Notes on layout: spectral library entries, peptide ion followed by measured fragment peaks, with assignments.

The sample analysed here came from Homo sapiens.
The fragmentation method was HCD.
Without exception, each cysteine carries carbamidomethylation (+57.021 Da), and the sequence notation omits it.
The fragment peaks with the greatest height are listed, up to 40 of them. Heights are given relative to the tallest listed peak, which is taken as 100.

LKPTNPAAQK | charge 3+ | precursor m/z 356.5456
84.082  43 (imm(K-NH3))
86.097  100 (imm(L/I))
87.056  10 (imm(N))
101.072  11 (imm(Q))
104.053  9
110.072  9
115.087  18
129.103  98 (y1-H2O)
130.086  20 (y1-NH3)
131.082  18
136.076  24
147.113  41 (y1)
159.077  14
161.092  9
171.113  9 (PT-CO internal)
175.119  9
199.108  9 (PT internal)
200.103  13 (AQ internal)
216.134  10
234.145  14
240.134  16 (PAA internal)
255.158  14
257.653  85 (y5²⁺)
260.150  11
269.155  9 (b5-NH3²⁺)
275.171  10 (y2)
295.140  10 (PTN-H2O internal)
313.151  20 (PTN internal)
346.209  50 (y3)
347.187  12
390.235  19
417.246  35 (y4)
469.256  13 (y9-NH3²⁺)
514.299  72 (y5)
524.247  18
537.306  14 (b5-NH3)
553.300  25
554.333  22 (b5)
640.331  20
689.394  23
Probability correct: 99%

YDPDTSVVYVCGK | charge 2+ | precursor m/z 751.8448
110.071  15
120.081  14
129.102  34 (y1-H2O)
130.086  18 (y1-NH3)
136.075  65 (imm(Y))
147.112  23 (y1)
175.119  14
185.091  29 (DP-CO internal)
200.139  15
204.134  22 (y2)
213.086  68 (DP internal)
233.092  25
251.102  29 (a2)
279.096  23 (b2)
296.124  12 (PDT-H2O internal)
314.133  36 (PDT internal)
364.164  66 (y3)
383.154  12
401.163  14 (PDTS internal)
428.261  18
463.231  33 (y4)
482.222  23
500.230  15 (PDTSV internal)
551.285  12
603.794  33 (y11-H2O²⁺)
612.799  51 (y11²⁺)
626.294  63 (y5)
695.325  14
703.841  100
712.842  13
725.363  78 (y6)
743.357  12
743.831  12
824.427  24 (y7)
911.463  36 (y8)
979.417  11
1012.511  36 (y9)
1014.479  12
1127.537  26 (y10)
1224.585  30 (y11)
Probability correct: 99%

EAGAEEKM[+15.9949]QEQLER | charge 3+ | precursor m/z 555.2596
129.067  25 (AG internal)
129.103  100
130.087  20
147.113  45
155.082  34
173.092  57 (a2)
175.119  37 (y1)
183.076  40 (b2-H2O)
201.087  24 (b2)
212.104  16
240.098  15 (b3-H2O)
240.134  21
244.165  18
258.109  18 (b3)
278.155  28
283.141  43
304.162  14 (y2)
311.136  34 (b4-H2O)
417.246  33 (y3)
519.945  15
520.272  21
527.287  24 (y4-H2O)
539.271  15 (y8²⁺)
545.307  54 (y4)
549.291  26
594.794  19 (y9-H2O²⁺)
595.289  21
603.793  33 (y9²⁺)
627.305  16
650.308  16
659.314  58 (y10-H2O²⁺)
666.325  23
668.316  45 (y10²⁺)
674.352  27 (y5)
700.345  25 (y12-CH4SO²⁺)
723.831  14 (y12-NH3²⁺)
732.343  67 (y12²⁺)
802.412  22 (y6)
867.493  15
949.434  17 (y7)
Probability correct: 99%